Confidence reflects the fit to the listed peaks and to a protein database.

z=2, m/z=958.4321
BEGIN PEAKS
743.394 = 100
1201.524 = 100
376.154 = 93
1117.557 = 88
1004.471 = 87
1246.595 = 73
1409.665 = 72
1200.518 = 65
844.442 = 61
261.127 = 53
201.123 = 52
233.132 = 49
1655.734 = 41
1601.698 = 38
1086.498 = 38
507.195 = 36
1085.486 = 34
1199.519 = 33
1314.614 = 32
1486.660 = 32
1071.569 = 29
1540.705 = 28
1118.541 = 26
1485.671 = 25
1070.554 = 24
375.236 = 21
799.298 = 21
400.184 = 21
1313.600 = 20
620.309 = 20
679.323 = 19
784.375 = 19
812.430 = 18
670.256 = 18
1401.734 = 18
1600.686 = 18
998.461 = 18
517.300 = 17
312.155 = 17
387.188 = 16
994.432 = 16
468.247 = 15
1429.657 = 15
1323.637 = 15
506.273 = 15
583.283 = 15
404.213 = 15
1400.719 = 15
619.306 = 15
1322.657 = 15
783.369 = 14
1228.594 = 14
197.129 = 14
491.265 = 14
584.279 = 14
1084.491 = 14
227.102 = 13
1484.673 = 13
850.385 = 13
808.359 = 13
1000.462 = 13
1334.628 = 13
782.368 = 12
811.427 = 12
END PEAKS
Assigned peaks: y3 +QEK at 404.21; y4 +L at 517.30; y6 +PE at 743.39; y7 +T at 844.44; y8 +C[Carbamidomethyl] at 1004.47; y9 +L at 1117.56; y10 +E at 1246.60; y11 +Y at 1409.67; y12 +M at 1540.71; y13 +D at 1655.73; b2 +M[Oxidation]L at 261.13; b3 +D at 376.15; b4 +M at 507.20; b5 +Y at 670.26; b6 +E at 799.30; y3-NH3 at 387.19; y10-H2O at 1228.59; b2-CH4SO at 197.13; b3-CH4SO at 312.16; a2 at 233.13; int. PE at 227.10; int. PELQ at 468.25
Candidate sequences: {"M[Oxidation]LDMYELC[Carbamidomethyl]TPELQEK": 0.99}
Modified residues: oxidation on M1 and carbamidomethylation on C8; Calculated mass: 1914.8413 Da; Intensity explained: 49%; Cleavages seen: 10 of 14; Protein: Ubiquitin carboxyl-terminal hydrolase 14 (USP14, P54578); Residues: 352-366; Species: Homo sapiens; Neutral mass: 1914.850 Da

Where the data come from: Source species: Homo sapiens. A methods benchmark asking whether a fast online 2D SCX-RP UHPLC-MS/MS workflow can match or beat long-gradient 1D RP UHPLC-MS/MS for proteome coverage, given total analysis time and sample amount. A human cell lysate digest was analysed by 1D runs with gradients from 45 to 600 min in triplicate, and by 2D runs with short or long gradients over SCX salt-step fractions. The sample: run type: fraction series; material: cell lysate tryptic digest; method: 2D SCX-RP UHPLC-MS/MS, long gradients; fraction: SCX 10 mM salt step. Fragmentation used: HCD.